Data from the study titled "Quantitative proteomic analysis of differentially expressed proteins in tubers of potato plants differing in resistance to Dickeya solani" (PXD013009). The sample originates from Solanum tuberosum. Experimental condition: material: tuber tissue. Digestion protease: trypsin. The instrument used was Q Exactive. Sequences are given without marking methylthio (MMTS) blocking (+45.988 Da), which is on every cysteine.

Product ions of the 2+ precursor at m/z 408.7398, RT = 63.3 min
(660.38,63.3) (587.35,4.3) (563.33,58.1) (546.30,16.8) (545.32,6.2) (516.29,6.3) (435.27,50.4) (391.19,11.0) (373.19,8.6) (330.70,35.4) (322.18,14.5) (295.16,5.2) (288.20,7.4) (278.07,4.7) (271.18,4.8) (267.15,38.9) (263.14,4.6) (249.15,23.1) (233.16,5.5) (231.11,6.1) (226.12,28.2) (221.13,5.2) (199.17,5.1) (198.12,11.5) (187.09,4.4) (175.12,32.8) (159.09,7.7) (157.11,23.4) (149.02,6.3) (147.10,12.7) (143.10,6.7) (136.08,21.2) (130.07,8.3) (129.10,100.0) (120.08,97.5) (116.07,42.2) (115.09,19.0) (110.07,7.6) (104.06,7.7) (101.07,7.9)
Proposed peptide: GVPQFLR (95%)
Molecular formula: C38H61N11O9
Theoretical neutral mass: 815.4654 Da
Bonds covered: 4 of 6
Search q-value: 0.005
Neutral mass: 815.465 Da
Order not shown by the fragments: G1-V2, L6-R7
Fragment assignments: a2 129.10 | immonium F 120.08 | y5 660.38 | y4 563.33 | y3 435.27 | y5^2 330.70 | int PQ 226.12 | y4-NH3 546.30 | y5-NH3^2 322.18 | int PQ-CO 198.12 | int PQF 373.19 | y2 288.20 | y4-H2O 545.32 | y2-NH3 271.18